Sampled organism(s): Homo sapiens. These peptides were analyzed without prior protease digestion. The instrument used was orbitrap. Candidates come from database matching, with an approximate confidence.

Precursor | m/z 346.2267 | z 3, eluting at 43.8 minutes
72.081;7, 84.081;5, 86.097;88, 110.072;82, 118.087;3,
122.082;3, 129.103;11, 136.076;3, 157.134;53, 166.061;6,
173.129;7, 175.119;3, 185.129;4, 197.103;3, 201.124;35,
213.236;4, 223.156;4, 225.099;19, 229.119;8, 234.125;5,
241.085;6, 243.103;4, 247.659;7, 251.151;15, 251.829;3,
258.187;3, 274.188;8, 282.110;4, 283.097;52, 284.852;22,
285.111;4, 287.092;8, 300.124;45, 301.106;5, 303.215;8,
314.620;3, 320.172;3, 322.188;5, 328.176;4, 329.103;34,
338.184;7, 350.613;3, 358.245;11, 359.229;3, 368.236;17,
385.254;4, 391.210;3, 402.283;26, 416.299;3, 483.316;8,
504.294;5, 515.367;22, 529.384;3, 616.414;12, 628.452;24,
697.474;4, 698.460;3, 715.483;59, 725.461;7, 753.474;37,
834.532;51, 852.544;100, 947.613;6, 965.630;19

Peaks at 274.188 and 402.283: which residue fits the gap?
The residue matching the gap of 128.095 is lysine (K), residue mass 128.095.

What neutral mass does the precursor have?
Applying (m/z − 1.00728) × 3 yields 1035.658 Da.

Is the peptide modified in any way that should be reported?
None to report.

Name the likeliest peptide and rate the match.
ALHSLLKRV
Reliability: near certain, 99%
Other candidates: none close

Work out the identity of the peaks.
72.081 is immonium V; 84.081 is immonium K-NH3; 86.097 is immonium L/I; 110.072 is immonium H; 118.087 is y1; 157.134 is a2; 173.129 is int SL-CO; 185.129 is b2; 197.103 is int HS-CO; 201.124 is int SL; 223.156 is int LH-CO; 225.099 is int HS; 251.151 is int LH; 258.187 is y4++; 274.188 is y2; 284.852 is y7+++; 320.172 is int LHS-H2O; 322.188 is b3; 338.184 is int LHS; 358.245 is y6++; 385.254 is y3-NH3; 391.210 is b4-H2O; 402.283 is y3; 483.316 is y8++; 504.294 is b5-H2O; 515.367 is y4; 628.452 is y5; 697.474 is y6-H2O; 698.460 is y6-NH3; 715.483 is y6; 834.532 is y7-H2O; 852.544 is y7; 947.613 is y8-H2O; 965.630 is y8